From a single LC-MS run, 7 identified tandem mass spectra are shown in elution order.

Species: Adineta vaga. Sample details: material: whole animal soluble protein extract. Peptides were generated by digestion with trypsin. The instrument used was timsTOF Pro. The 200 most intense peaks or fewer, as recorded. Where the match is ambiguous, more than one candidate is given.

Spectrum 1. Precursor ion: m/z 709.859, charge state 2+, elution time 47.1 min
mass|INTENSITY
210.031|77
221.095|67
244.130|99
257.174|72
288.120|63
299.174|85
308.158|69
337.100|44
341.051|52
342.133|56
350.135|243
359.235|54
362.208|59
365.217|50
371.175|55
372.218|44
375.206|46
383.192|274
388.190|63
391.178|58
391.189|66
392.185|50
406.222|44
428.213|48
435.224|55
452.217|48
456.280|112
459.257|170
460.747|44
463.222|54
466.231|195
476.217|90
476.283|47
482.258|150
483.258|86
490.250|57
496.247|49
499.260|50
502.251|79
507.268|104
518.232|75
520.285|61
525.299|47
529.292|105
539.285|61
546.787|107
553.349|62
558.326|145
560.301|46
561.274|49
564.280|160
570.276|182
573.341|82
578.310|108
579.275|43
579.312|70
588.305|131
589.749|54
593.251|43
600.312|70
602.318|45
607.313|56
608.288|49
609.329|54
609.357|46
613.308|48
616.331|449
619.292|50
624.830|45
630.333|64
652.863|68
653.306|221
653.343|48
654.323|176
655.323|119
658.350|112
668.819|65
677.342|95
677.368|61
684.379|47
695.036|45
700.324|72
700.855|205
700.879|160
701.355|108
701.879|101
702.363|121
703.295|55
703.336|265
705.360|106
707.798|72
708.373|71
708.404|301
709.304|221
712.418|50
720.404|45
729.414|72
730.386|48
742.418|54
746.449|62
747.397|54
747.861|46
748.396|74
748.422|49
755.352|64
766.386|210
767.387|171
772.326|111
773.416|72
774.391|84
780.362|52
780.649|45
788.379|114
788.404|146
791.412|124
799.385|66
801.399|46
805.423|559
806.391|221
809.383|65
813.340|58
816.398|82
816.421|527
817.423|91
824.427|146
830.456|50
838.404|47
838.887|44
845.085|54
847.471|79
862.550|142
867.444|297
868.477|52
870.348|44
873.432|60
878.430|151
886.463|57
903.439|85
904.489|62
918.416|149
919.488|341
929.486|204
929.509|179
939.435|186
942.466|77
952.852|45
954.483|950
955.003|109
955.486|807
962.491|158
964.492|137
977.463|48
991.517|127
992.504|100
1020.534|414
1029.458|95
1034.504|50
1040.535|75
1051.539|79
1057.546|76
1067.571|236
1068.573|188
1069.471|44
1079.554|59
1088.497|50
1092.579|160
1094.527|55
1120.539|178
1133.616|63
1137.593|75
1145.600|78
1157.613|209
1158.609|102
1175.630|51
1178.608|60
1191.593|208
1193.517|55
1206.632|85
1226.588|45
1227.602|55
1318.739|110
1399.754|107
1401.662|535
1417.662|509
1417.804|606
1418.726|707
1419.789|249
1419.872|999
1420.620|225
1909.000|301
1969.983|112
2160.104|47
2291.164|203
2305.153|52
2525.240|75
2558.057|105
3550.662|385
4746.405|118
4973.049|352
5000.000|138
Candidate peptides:
#1 QVAEWGAIGTMQK - 0.90
Theoretical neutral mass: 1417.7024 Da; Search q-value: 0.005
Peak assignments: y4 (507.27), y5 (564.28), y6 (677.37), y7 (748.40), y8 (805.42), y9 (991.52), y9++ (496.25), y10 (1120.54), y11 (1191.59), b3 (299.17), b4 (428.21), y7-H2O (730.39), y8-NH3 (788.40), b6-H2O (653.31), b8-NH3 (838.40), precursor-H2O++ (700.86), precursor-H2O++ 13C (701.36)
Another precursor seems to contribute: YGEISTIYVDEK, charge 2, m/z 708.85; its peaks: b2 (221.10), b3 (350.14), b4 (463.22), y4 (490.25), y7 (867.44), y8 (954.48), y9 (1067.57)

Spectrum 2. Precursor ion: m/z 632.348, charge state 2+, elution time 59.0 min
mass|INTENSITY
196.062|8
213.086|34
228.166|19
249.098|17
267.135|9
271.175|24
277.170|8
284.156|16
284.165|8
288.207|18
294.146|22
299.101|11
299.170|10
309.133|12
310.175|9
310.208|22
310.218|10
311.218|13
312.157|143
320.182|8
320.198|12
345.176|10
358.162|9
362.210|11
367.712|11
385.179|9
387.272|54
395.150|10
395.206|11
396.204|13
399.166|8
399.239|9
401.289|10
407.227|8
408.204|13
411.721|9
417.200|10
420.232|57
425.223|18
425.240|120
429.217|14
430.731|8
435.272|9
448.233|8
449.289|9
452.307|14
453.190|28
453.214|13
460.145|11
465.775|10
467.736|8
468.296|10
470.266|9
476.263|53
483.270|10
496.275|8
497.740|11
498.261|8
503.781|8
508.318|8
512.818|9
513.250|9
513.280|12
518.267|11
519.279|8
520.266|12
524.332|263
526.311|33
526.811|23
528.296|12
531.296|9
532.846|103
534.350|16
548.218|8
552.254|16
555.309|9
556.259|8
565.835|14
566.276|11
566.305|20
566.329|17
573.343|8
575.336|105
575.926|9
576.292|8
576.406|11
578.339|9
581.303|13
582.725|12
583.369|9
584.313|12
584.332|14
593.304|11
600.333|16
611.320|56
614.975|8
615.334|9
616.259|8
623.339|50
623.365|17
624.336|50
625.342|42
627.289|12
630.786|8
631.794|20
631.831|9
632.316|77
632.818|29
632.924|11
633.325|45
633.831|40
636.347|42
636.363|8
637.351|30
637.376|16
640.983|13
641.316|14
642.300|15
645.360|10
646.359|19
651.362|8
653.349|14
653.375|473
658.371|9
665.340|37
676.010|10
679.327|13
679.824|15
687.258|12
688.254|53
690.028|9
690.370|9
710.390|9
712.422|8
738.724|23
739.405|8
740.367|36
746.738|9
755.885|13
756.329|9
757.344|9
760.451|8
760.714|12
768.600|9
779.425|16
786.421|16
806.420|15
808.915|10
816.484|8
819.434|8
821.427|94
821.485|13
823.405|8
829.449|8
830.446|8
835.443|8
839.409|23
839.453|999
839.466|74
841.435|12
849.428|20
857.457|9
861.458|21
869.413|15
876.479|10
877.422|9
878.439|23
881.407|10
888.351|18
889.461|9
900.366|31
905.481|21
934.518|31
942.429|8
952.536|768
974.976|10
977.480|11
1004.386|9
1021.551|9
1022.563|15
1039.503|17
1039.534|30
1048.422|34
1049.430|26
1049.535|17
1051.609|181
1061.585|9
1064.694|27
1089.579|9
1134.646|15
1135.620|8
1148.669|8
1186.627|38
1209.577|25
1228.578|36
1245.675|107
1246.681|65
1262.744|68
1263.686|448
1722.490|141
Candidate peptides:
#1 DPVLWEHVLR - 0.99
Theoretical neutral mass: 1262.6772 Da; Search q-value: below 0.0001
Peak assignments: y2 (288.21), y3 (387.27), y4 (524.33), y5 (653.38), y6 (839.45), y6++ (420.23), y7 (952.54), y8 (1051.61), y8++ (526.31), y9 (1148.67), b2 (213.09), b3 (312.16), b4 (425.24), b5 (611.32), b6 (740.37), b7 (877.42), b9 (1089.58), y2-NH3 (271.18), y5-NH3 (636.35), y6-NH3++ (411.72), y7-H2O (934.52), y9-H2O++ (565.84), y9-NH3++ (566.33), b3-H2O (294.15), b4-H2O (407.23), b5-H2O (593.30), a3 (284.16), a7 (849.43), a9 (1061.59), precursor-H2O++ (623.34), precursor (1263.69), int. VLW (399.24), int. LWE (429.22), int. WEH (453.19), int. WEHV (552.25), int. LWEH (566.28), y8++ 13C (526.81), y5-NH3 13C (637.35)

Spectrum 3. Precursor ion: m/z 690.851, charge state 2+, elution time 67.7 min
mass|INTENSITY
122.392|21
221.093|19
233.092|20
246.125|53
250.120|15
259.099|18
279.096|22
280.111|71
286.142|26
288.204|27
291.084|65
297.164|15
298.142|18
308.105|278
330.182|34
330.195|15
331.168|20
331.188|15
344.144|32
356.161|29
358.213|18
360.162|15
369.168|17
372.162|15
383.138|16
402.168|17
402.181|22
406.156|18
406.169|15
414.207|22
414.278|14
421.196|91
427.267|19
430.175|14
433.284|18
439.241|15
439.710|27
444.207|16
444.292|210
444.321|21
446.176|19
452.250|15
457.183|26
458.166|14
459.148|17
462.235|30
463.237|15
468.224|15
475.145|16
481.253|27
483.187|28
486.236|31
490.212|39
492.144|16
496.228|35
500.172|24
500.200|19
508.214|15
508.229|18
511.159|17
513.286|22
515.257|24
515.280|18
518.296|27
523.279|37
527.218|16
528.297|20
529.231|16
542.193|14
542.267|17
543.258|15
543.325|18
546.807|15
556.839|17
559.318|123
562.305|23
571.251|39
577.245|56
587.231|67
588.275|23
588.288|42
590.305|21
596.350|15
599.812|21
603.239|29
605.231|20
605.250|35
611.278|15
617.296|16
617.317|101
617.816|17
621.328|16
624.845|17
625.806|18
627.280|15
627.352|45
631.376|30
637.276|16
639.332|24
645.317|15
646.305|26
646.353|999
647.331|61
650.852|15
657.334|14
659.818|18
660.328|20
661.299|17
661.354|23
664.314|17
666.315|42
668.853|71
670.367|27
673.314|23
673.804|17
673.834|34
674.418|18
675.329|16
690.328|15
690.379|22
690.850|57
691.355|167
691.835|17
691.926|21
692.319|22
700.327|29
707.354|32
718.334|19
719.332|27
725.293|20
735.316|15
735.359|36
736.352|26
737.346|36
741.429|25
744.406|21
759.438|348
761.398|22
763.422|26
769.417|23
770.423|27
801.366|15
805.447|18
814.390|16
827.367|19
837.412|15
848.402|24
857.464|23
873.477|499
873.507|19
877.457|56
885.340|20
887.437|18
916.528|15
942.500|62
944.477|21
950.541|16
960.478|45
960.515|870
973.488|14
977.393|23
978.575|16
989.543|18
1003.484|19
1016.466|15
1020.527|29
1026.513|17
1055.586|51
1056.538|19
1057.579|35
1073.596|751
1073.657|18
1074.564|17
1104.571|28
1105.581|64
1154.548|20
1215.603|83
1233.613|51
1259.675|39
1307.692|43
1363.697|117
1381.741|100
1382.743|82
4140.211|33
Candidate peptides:
#1 FC[Carbamidomethyl]LSNISDGVLR - 0.99
Theoretical neutral mass: 1379.6867 Da; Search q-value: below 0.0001
Peak assignments: y2 (288.20), y4 (444.29), y5 (559.32), y6 (646.35), y7 (759.44), y8 (873.48), y9 (960.52), y10 (1073.60), y11 (1233.61), y11++ (617.32), b2 (308.11), b3 (421.20), b4 (508.23), b6 (735.36), y4-NH3 (427.27), y7-H2O (741.43), y9-H2O (942.50), y10-H2O (1055.59), y10-H2O++ (528.30), y11-H2O (1215.60), b4-H2O (490.21), b5-NH3 (605.23), b6-NH3 (718.33), b9-NH3 (977.39), a2 (280.11), a6 (707.35), precursor++ (690.85), y11++ 13C (617.82)

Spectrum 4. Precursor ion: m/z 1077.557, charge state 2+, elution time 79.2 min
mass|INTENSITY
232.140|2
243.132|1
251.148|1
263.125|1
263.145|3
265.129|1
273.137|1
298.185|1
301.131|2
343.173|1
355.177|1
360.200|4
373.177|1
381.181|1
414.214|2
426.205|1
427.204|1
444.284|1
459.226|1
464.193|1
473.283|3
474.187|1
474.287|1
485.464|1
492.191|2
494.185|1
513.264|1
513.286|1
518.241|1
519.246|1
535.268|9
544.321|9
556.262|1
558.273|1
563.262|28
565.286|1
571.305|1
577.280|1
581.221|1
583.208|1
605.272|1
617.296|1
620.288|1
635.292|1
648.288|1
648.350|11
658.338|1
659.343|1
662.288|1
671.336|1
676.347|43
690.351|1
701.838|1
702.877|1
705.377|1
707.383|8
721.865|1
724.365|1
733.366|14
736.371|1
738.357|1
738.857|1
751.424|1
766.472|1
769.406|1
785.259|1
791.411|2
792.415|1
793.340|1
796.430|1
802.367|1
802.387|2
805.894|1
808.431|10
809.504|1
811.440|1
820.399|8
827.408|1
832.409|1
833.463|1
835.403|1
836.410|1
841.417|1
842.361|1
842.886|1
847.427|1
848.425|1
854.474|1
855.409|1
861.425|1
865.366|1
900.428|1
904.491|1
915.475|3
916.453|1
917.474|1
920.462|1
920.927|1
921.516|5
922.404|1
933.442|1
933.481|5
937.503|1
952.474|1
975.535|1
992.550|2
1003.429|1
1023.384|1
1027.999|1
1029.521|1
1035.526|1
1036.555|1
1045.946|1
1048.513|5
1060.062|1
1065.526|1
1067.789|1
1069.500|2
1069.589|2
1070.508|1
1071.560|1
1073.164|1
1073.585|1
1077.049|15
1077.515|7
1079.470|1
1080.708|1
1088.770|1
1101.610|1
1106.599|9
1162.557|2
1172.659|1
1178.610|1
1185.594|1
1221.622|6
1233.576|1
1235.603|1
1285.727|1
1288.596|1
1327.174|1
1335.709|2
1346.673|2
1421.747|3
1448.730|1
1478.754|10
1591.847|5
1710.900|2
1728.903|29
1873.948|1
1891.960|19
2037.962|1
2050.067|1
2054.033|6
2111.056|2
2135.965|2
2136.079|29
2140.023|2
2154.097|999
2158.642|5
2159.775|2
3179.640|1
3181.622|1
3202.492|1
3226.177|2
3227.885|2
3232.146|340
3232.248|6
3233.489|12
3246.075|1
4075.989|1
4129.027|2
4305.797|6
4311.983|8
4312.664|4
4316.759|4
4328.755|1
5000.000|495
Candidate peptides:
#1 VYYHLGSLDNALTYALGAGR - 0.90
Theoretical neutral mass: 2153.0906 Da; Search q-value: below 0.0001
Peak assignments: y2 (232.14), y4 (360.20), y5 (473.28), y6 (544.32), y7 (707.38), y8 (808.43), y9 (921.52), y10 (992.55), y11 (1106.60), y12 (1221.62), y14 (1421.75), y15 (1478.75), y16 (1591.85), y16++ (796.43), y17 (1728.90), y18 (1891.96), b3 (426.21), b4 (563.26), b5 (676.35), b6 (733.37), b7 (820.40), b8 (933.48), b9 (1048.51), b10 (1162.56), b11++ (617.30), b12 (1346.67), b13++ (724.37), b14++ (805.89), b15++ (841.42), y4-NH3 (343.17), y7-NH3 (690.35), y8-NH3 (791.41), y9-NH3 (904.49), y10-NH3 (975.54), y17-H2O (1710.90), y18-H2O (1873.95), b5-H2O (658.34), b7-H2O (802.39), b8-H2O (915.48), b15-H2O++ (832.41), a4 (535.27), a5 (648.35), precursor (2154.10), y5 13C (474.29), b5-H2O 13C (659.34), y8-NH3 13C (792.42)

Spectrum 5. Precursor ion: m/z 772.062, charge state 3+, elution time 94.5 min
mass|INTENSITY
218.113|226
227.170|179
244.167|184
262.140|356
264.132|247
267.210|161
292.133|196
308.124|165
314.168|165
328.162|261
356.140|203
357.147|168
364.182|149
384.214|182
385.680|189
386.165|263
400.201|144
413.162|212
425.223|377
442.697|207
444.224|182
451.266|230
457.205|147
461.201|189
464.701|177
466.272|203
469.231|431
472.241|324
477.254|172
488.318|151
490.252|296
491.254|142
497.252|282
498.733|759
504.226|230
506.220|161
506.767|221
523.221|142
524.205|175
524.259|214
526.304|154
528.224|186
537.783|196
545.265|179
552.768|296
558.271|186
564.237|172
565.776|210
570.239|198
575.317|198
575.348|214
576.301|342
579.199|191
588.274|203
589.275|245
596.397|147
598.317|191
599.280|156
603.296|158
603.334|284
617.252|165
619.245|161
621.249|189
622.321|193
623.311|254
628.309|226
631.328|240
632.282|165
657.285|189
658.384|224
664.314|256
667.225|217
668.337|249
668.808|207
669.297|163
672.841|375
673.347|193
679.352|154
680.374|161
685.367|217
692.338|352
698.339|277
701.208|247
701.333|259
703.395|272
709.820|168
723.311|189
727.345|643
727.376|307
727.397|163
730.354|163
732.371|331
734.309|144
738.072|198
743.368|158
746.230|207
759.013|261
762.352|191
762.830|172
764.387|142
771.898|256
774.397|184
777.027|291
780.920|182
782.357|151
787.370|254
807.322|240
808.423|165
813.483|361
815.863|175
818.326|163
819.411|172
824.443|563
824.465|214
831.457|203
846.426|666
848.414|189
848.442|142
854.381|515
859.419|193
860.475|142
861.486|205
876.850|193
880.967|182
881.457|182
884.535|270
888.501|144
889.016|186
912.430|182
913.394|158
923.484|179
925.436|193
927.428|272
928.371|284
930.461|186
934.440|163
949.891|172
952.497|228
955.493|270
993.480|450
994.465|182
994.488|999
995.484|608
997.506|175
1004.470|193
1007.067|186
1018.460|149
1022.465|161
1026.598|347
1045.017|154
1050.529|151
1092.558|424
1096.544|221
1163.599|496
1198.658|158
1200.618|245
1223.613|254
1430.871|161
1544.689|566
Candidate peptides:
#1 LLPEEIEGAQAAVFNEIDDLK - 0.90
Theoretical neutral mass: 2313.1740 Da; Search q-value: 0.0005
Peak assignments: y4 (490.25), y5 (603.33), y6 (732.37), y7 (846.43), y8 (993.48), y8++ (497.25), y9 (1092.56), y10 (1163.60), b7 (824.44), b8 (881.46), b9 (952.50), y4-H2O (472.24), y9-H2O++ (537.78), y12-H2O++ (672.84), y4 13C (491.25), y12-H2O++ 13C (673.35)

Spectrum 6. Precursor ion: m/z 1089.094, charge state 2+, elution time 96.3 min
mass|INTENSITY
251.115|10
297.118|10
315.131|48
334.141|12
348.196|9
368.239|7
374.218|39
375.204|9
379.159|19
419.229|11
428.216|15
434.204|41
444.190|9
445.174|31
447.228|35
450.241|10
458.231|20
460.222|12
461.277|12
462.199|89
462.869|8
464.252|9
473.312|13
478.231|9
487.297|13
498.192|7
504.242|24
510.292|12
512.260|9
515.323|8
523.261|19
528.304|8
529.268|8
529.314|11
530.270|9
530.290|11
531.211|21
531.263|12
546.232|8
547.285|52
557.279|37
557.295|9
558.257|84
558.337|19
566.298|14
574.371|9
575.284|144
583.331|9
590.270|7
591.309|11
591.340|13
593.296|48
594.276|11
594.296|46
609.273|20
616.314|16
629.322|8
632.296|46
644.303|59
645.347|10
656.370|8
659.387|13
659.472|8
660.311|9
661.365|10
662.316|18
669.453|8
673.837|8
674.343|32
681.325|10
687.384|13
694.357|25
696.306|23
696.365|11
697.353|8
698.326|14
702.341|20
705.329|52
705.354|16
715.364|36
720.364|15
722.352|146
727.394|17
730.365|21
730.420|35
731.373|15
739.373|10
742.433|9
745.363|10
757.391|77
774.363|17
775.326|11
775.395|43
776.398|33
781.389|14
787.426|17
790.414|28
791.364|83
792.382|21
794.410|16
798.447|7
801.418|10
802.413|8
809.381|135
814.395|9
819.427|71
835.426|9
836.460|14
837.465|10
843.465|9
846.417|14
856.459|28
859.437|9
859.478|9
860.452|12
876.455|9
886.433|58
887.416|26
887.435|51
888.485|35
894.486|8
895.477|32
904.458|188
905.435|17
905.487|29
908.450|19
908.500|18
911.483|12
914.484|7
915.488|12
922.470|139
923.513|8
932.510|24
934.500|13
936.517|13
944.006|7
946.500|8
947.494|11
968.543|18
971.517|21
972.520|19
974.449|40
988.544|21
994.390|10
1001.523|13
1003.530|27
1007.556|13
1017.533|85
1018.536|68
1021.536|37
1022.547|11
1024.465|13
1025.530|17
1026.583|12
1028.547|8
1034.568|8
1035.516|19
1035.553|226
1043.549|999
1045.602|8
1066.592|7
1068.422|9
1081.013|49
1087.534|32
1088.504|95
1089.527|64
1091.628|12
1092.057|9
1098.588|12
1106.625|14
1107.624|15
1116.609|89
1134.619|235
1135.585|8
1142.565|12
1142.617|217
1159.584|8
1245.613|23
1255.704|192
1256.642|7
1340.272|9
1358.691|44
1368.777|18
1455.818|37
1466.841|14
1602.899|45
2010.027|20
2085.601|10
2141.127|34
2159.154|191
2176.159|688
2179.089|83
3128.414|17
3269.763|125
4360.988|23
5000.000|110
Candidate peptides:
#1 QADFIFSILVPSEATALAQR - 0.99
Theoretical neutral mass: 2176.1528 Da; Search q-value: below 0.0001
Peak assignments: y3 (374.22), y4 (487.30), y5 (558.34), y6 (659.39), y7 (730.42), y9 (946.50), y10 (1043.55), y11 (1142.62), y12 (1255.70), y13 (1368.78), y14 (1455.82), y15 (1602.90), b3 (315.13), b4 (462.20), b5 (575.28), b6 (722.35), b7 (809.38), b8 (922.47), b9 (1035.55), b10 (1134.62), y10-H2O (1025.53), y17-NH3++ (923.51), b3-H2O (297.12), b4-H2O (444.19), b4-NH3 (445.17), b5-H2O (557.28), b5-NH3 (558.26), b6-NH3 (705.33), b8-H2O (904.46), b8-NH3 (905.44), b9-H2O (1017.53), b10-H2O (1116.61), a4 (434.20), a5 (547.29), a6 (694.36), a7 (781.39), a9 (1007.56), a10 (1106.63), int. ADF (334.14), int. ADFI (447.23), int. IFSI (461.28), b9-H2O 13C (1018.54), a10 13C (1107.62)

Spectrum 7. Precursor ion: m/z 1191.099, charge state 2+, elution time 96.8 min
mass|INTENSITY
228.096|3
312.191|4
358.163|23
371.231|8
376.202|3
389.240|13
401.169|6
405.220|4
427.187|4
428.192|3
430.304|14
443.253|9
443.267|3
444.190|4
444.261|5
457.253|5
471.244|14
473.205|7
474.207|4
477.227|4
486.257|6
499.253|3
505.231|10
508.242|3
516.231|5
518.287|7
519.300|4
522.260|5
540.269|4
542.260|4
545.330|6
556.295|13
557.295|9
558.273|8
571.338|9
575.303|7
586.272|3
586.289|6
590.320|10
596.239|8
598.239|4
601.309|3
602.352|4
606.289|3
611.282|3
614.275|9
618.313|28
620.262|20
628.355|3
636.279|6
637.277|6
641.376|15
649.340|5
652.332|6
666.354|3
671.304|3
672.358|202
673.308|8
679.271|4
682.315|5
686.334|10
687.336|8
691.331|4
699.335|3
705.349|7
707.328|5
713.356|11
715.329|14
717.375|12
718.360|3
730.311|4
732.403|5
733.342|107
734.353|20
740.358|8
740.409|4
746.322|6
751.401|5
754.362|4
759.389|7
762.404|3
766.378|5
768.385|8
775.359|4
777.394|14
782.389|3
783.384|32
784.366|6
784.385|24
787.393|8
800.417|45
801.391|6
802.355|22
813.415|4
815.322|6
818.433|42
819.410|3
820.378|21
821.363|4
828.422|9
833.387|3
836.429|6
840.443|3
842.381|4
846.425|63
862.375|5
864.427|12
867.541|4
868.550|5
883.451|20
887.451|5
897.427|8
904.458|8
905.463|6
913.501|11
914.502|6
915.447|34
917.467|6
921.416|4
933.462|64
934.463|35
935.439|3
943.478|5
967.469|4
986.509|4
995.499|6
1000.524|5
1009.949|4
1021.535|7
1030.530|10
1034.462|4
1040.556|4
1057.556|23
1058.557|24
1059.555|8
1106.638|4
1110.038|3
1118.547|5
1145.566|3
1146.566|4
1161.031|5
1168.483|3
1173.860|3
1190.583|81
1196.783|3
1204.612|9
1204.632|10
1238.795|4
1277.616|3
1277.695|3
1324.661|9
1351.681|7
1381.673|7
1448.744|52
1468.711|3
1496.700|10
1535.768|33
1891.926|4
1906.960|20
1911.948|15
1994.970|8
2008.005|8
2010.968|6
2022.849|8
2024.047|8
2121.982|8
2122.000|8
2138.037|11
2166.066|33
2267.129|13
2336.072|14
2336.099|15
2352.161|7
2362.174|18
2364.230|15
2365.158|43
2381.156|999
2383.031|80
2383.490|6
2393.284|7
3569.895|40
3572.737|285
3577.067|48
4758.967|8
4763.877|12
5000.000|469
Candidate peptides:
#1 IDEIFDISPFFGSLQPGEIEK - 0.99
Theoretical neutral mass: 2380.1838 Da; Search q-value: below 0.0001
Peak assignments: y3 (389.24), y4 (518.29), y5 (575.30), y6 (672.36), y7 (800.42), y8 (913.50), y9 (1000.52), y10 (1057.56), y11 (1204.63), y12 (1351.68), y13 (1448.74), y14 (1535.77), y14++ (768.39), y18 (2024.05), b3 (358.16), b4 (471.24), b5 (618.31), b6 (733.34), b7 (846.43), b8 (933.46), b11 (1324.66), b12 (1381.67), b13 (1468.71), y3-H2O (371.23), y5-NH3 (558.27), y7-NH3 (783.38), y14-H2O++ (759.39), b6-H2O (715.33), b7-H2O (828.42), b8-H2O (915.45), a4 (443.25), a5 (590.32), a6 (705.35), a7 (818.43), a8 (905.46), int. DEIF (505.23), int. PFFGSL (649.34), y7-NH3 13C (784.39), y8 13C (914.50), b8 13C (934.46), y10 13C (1058.56), y10 13C2 (1059.56)